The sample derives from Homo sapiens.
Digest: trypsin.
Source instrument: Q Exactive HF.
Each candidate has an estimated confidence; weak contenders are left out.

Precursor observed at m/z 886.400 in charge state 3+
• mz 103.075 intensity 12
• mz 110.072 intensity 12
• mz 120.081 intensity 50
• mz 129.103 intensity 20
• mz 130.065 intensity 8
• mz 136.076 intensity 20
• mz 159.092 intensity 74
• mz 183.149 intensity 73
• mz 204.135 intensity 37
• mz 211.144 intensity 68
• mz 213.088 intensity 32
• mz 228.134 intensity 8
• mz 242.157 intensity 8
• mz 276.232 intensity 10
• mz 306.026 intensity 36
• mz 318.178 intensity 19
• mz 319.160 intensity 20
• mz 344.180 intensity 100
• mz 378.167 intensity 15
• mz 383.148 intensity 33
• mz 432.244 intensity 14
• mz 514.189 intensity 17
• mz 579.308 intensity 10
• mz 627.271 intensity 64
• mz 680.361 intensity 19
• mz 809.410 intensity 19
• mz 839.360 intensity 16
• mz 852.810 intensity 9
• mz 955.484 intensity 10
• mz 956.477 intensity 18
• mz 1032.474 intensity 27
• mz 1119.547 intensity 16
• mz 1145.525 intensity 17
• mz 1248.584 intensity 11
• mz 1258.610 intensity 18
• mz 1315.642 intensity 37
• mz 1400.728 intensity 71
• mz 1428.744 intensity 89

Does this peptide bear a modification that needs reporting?
Yes: deamidation on N20.

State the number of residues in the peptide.
22 residues.

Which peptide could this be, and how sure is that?
MNHMLPDPGTWEEYFETFIN(deam)GK, probability 98%

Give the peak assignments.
{"Imm-H": 110.072, "Imm-F": 120.081, "y1-H2O": 129.103, "Imm-Y": 136.076, "Imm-W": 159.092, "y2": 204.135, "y3": 319.160, "internal FET": 378.167, "b3": 383.148, "y4": 432.244, "b4": 514.189, "y5": 579.308, "b5": 627.271, "y6": 680.361, "y7": 809.410, "b7": 839.360, "y8": 956.477, "y9": 1119.547, "y10": 1248.584}